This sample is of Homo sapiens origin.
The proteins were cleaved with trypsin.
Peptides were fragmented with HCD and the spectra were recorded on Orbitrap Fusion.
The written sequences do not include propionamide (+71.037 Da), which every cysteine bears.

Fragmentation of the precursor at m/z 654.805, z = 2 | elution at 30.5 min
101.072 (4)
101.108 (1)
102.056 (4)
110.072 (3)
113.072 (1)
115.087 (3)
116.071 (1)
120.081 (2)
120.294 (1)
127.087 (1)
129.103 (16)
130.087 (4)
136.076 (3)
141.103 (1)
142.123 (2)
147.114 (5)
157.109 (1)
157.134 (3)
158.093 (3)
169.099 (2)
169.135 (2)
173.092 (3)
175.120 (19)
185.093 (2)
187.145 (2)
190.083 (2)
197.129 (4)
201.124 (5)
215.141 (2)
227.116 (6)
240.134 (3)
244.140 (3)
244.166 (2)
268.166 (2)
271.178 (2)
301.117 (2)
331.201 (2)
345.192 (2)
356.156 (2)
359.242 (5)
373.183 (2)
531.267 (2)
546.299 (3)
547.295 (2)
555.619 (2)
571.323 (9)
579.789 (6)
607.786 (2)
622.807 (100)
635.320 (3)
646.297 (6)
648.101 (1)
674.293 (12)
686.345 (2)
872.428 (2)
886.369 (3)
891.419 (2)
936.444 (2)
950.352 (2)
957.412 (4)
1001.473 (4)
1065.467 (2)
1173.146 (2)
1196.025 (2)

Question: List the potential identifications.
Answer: SREWDM[Oxidation]EALR
P(correct): 0.99
Runners-up: none found

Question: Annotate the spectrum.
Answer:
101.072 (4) none
101.108 (1) none
102.056 (4) immonium E
110.072 (3) none
113.072 (1) none
115.087 (3) none
116.071 (1) none
120.081 (2) none
120.294 (1) none
127.087 (1) none
129.103 (16) none
130.087 (4) none
136.076 (3) none
141.103 (1) none
142.123 (2) none
147.114 (5) none
157.109 (1) y1-H2O
157.134 (3) none
158.093 (3) y1-NH3
169.099 (2) none
169.135 (2) none
173.092 (3) none
175.120 (19) y1
185.093 (2) none
187.145 (2) none
190.083 (2) none
197.129 (4) none
201.124 (5) none
215.141 (2) none
227.116 (6) b2-NH3
240.134 (3) none
244.140 (3) b2
244.166 (2) none
268.166 (2) none
271.178 (2) y2-NH3
301.117 (2) none
331.201 (2) none
345.192 (2) a3
356.156 (2) b3-NH3
359.242 (5) y3
373.183 (2) b3
531.267 (2) none
546.299 (3) none
547.295 (2) none
555.619 (2) none
571.323 (9) y5-CH4SO
579.789 (6) none
607.786 (2) none
622.807 (100) p-CH4SO++
635.320 (3) y5
646.297 (6) p-NH3++
648.101 (1) none
674.293 (12) b5
686.345 (2) y6-CH4SO
872.428 (2) y7-CH4SO
886.369 (3) b7-CH4SO
891.419 (2) none
936.444 (2) none
950.352 (2) b7
957.412 (4) b8-CH4SO
1001.473 (4) y8-CH4SO
1065.467 (2) y8
1173.146 (2) none
1196.025 (2) none

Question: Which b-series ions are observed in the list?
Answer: b2, b3, b5 and b7.

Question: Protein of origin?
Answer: Cytoskeleton-associated protein 4 (CKAP4, Q07065), residues 302 to 311.